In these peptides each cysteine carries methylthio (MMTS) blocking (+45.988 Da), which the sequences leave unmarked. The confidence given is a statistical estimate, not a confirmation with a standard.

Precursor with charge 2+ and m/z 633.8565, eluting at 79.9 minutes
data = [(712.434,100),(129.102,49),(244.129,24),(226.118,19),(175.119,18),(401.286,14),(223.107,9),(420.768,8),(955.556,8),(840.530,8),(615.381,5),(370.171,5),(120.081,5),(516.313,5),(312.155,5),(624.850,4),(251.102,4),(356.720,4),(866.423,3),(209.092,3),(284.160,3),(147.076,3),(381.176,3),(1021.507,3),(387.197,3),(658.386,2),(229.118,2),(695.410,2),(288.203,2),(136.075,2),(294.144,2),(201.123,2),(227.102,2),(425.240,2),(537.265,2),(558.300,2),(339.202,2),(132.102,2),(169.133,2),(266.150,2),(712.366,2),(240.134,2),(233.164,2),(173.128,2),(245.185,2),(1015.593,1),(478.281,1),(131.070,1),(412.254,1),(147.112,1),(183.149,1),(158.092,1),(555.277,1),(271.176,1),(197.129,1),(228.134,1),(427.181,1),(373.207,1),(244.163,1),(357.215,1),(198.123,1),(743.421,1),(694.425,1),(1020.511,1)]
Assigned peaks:
712.434,y6
244.129,DK internal
175.119,y1
401.286,y3
420.768,y7^2
955.556,y8
840.530,y7
615.381,y5
516.313,y4
312.155,b3
624.850,precursor-H2O^2
356.720,y6^2
866.423,b8
284.160,a3
229.118,ID internal
695.410,y6-NH3
288.203,y2
294.144,b3-H2O
201.123,SI internal
425.240,PVDI internal
537.265,b5-H2O
169.133,PV-CO internal
173.128,SI-CO internal
478.281,y8^2
412.254,y7-NH3^2
158.092,y1-NH3
555.277,b5
271.176,y2-NH3
197.129,PV internal
427.181,b4
357.215,IDK internal
694.425,y6-H2O
What it could be: {"[-17.0265]-QSIDKPVDILR": 0.99}
Modifications: cyclisation to pyroglutamate on the N-terminus
Molecular formula: C56H95N15O18
Measured neutral mass: 1265.698 Da

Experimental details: This one is from Marchantia polymorpha. The proteins had been digested by trypsin. Acquired on Orbitrap Exploris 480 with HCD.